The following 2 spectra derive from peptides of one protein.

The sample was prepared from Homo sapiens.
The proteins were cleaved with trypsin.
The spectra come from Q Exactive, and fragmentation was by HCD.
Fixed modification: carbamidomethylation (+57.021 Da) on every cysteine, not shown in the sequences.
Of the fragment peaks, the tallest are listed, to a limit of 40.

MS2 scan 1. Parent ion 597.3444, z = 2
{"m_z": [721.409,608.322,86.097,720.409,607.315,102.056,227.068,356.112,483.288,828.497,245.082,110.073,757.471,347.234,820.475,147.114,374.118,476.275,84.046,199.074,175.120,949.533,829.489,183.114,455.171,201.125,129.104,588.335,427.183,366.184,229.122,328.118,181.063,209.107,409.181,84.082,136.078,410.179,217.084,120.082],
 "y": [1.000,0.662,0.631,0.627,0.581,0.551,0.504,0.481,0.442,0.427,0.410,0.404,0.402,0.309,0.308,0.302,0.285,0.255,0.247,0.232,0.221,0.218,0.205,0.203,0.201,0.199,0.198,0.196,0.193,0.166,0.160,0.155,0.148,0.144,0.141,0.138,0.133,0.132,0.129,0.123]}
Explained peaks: y1+ at 175.120 | y7+ at 757.471 | y8+ at 828.497 | y9++ at 483.288 | b2+ at 229.122 | b3+ at 366.184 | b6+ at 607.315 | a1+ at 102.056 | a2+ at 201.125 | precursor-H2O++ at 588.335 | E-H2O immonium at 84.046 | L/I immonium at 86.097 | H immonium at 110.073
Ranked matches:
1. EVHAGLGELLR	99%

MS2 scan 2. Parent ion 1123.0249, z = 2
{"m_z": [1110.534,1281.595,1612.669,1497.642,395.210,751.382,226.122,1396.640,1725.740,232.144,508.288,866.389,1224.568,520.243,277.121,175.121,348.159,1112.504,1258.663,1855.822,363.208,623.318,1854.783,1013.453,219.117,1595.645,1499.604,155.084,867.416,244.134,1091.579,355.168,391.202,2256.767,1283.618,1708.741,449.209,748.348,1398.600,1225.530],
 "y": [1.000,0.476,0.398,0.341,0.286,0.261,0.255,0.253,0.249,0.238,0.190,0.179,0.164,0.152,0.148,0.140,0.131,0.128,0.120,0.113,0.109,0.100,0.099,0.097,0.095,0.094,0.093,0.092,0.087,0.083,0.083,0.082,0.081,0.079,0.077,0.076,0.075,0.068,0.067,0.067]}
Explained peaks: y1+ at 175.121 | y2+ at 232.144 | y3+ at 395.210 | y4+ at 508.288 | y5+ at 623.318 | y6+ at 751.382 | y7+ at 866.389 | y8+ at 1013.453 | y9+ at 1110.534 | y10+ at 1224.568 | y11+ at 1281.595 | y12+ at 1396.640 | y13+ at 1497.642 | y14+ at 1612.669 | y15+ at 1725.740 | y16+ at 1854.783 | b4+ at 391.202 | b5+ at 520.243 | b7+ at 748.348 | y14-NH3+ at 1595.645 | y15-NH3+ at 1708.741 | b2-H2O+ at 155.084 | b3-H2O+ at 226.122 | int(FE) at 277.121 | int(AFE) at 348.159
Ranked matches:
1. ATAFELDTDGNPFDQDIYGR	99%

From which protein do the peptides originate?
Serpin H1 (SERPINH1, P50454).

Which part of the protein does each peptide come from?
EVHAGLGELLR (106-116), ATAFELDTDGNPFDQDIYGR (354-373).

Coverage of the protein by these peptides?
Covered residues: 31/418 (7%).